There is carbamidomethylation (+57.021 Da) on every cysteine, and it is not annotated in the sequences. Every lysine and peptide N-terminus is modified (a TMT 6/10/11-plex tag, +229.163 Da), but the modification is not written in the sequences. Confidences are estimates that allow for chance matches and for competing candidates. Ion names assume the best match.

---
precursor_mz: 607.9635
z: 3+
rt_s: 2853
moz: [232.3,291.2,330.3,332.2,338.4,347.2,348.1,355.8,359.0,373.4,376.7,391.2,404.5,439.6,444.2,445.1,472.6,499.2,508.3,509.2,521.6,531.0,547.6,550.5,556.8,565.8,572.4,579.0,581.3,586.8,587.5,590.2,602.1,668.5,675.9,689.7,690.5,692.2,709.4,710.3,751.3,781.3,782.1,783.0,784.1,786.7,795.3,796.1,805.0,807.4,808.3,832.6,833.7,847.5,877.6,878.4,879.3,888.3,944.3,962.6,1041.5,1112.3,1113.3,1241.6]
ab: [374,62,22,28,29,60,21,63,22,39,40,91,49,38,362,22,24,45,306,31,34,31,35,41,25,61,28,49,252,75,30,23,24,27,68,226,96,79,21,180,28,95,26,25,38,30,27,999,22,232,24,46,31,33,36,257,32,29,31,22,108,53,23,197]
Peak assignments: 232.3 is y2+ | 355.8 is y6++ | 391.2 is y7++ | 444.2 is y4+ | 445.1 is y4+ iso1 | 472.6 is y8++ | 508.3 is y9++ | 565.8 is y10++ | 581.3 is y5+ | 689.7 is b9++ | 710.3 is y6+ | 781.3 is y7+ | 782.1 is y7+ iso1 | 796.1 is b11++ | 807.4 is b4+ | 808.3 is b4+ iso1 | 878.4 is b5+ | 879.3 is b5+ iso1 | 944.3 is y8+ | 1041.5 is b6+ | 1241.6 is b8+
Leading candidate: WYLDAYAEHPDGR, probability 99%
Modifications: only the fixed ones
Precursor mass error: +0.1 ppm
Backbone bonds with an ion: 8 of 12
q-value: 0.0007
Protein match: Condensin-2 complex subunit H2 (Ncaph2, Q8BSP2)
Protein's organism: Mus musculus
Precursor neutral mass: 1820.869 Da
Residues whose order the peaks leave open: W1-L3, P10-D11, G12-R13

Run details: The study covers Homo sapiens and Mus musculus. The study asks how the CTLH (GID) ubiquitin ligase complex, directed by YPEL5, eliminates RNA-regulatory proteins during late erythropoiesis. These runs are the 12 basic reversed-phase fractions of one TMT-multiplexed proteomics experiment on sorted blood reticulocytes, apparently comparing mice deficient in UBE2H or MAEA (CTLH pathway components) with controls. Experimental condition: material: sorted blood reticulocytes; method: TMT multiplexed, SPS-MS3 with FAIMS; fraction: BPRP fraction 06. Peptides were generated by digestion with trypsin. The fragmentation method was CID. Fragment masses are of low resolution, good to about 0.5 m/z.